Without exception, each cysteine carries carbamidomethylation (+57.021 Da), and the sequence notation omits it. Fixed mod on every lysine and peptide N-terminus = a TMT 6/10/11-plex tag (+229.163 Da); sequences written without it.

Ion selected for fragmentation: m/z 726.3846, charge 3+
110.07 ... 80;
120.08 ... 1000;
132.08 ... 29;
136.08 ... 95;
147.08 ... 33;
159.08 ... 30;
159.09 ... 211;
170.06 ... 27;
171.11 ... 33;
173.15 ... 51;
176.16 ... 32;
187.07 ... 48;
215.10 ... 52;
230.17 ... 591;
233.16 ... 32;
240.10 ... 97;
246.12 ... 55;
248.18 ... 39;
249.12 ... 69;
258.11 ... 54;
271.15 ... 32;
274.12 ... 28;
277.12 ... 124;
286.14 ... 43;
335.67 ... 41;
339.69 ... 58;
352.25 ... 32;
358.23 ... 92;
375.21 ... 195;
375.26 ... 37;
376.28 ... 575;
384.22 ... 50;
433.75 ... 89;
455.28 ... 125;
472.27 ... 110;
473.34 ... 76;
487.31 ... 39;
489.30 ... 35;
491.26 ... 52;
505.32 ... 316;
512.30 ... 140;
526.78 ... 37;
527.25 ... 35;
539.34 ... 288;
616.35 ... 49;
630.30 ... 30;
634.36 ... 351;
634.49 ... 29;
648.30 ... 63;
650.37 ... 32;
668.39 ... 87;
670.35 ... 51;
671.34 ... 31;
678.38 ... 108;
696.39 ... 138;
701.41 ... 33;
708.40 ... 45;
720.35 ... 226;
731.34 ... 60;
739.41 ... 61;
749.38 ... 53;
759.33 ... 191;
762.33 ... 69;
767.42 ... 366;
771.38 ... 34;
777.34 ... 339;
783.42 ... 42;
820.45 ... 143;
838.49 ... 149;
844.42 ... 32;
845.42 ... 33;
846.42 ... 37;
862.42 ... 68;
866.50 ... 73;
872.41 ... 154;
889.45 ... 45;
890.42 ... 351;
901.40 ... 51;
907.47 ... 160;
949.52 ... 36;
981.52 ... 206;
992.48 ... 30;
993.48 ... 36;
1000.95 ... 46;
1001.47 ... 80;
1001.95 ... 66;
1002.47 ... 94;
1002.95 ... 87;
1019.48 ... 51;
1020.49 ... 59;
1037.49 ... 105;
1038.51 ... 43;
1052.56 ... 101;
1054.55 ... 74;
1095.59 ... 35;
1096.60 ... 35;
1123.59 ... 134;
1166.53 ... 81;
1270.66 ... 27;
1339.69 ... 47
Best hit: PQGPSAVDAAFSWEEK - 0.90
Modified residues: only the fixed ones | Calculated mass: 2176.1206 Da | Error: +5.2 ppm | Matched intensity: 51% | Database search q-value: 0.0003 | Order not fixed by the main ion series: P1-Q2, P4-S5
Annotated peaks: 376.28: y1; 505.32: y2; 634.36: y3; 820.45: y4; 907.47: y5; 1054.55: y6; 455.28: b2; 512.30: b3; 696.39: b5; 767.42: b6; 866.50: b7; 981.52: b8; 1052.56: b9; 1123.59: b10; 1270.66: b11; 487.31: y2-H2O; 616.35: y3-H2O; 678.38: b5-H2O; 1339.69: b12-H2O; 1095.59: a10; 159.08: internal-SA; 171.11: internal-AV; 187.07: internal-DA; 215.10: internal-VD; 246.12: internal-SW-CO; 258.11: internal-DAA; 274.12: internal-SW; 286.14: internal-AVD; 120.08: F immonium; 159.09: W immonium; 230.17: whole tag; 1096.60: a10 iso1

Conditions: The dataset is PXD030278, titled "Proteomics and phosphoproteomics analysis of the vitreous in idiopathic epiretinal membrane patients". The sample under study is from Homo sapiens. Sample conditions: material: vitreous humor. Proteins were digested with trypsin. Peptides were fragmented with HCD and the spectra were recorded on Orbitrap Exploris 480.